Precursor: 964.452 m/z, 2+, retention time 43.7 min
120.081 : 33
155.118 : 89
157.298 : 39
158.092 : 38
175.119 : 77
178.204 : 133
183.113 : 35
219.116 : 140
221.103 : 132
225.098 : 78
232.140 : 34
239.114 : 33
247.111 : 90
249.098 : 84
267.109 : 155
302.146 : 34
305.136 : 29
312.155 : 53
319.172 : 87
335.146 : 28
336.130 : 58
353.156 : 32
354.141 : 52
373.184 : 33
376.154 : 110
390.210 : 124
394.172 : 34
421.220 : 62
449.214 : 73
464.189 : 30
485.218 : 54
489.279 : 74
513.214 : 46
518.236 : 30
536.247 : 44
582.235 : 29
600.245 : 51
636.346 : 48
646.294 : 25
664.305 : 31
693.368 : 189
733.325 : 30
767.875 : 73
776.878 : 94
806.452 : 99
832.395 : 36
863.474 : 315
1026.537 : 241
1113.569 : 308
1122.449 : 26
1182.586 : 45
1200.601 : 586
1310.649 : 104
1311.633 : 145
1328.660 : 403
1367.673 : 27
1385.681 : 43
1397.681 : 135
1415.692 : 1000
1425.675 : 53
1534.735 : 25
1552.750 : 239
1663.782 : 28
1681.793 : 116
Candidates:
1) M(ox)VEHSQSSYGLGFVASGR	99%
Elemental formula: C82H126N24O28S | Intensity explained: 89% | Bonds covered: 16 of 17 | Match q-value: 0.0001 | Protein: Acyl-coenzyme A synthetase ACSM5, mitochondrial (Acsm5, Q8BGA8) | Protein positions: 238-255 | Species: Mus musculus | Precursor neutral mass: 1926.889 Da | Residues the ladder does not order: M1-V2
Marked peaks: 175.119 (y(1)) | 232.140 (y(2)) | 319.172 (y(3)) | 390.210 (y(4)) | 489.279 (y(5)) | 636.346 (y(6)) | 693.368 (y(7)) | 806.452 (y(8)) | 863.474 (y(9)) | 1026.537 (y(10)) | 1113.569 (y(11)) | 1200.601 (y(12)) | 1328.660 (y(13)) | 1415.692 (y(14)) | 1552.750 (y(15)) | 776.878 (y(15)²⁺) | 1681.793 (y(16)) | 247.111 (b(2)) | 376.154 (b(3)) | 513.214 (b(4)) | 600.245 (b(5)) | 1122.449 (b(10)) | 158.092 (y(1)-NH3) | 302.146 (y(3)-NH3) | 373.184 (y(4)-NH3) | 1182.586 (y(12)-H2O) | 1310.649 (y(13)-H2O) | 1311.633 (y(13)-NH3) | 1397.681 (y(14)-H2O) | 1534.735 (y(15)-H2O) | 767.875 (y(15)-H2O²⁺) | 1663.782 (y(16)-H2O) | 832.395 (y(16)-H2O²⁺) | 183.113 (b(2)-CH4SO) | 312.155 (b(3)-CH4SO) | 449.214 (b(4)-CH4SO) | 536.247 (b(5)-CH4SO) | 582.235 (b(5)-H2O) | 664.305 (b(6)-CH4SO) | 219.116 (a(2)) | 485.218 (a(4)) | 225.098 (int(HS)) | 239.114 (int(EH-CO)) | 249.098 (int(EH-H2O)) | 267.109 (int(EH)) | 335.146 (int(HSQ-H2O)) | 336.130 (int(EHS-H2O)) | 353.156 (int(HSQ)) | 354.141 (int(EHS)) | 120.081 (immonium F)

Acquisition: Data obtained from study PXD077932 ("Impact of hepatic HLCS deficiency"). Sampled organism(s): Mus musculus. Protein cleavage by trypsin. Spectra from Orbitrap Fusion Lumos, fragmentation method HCD.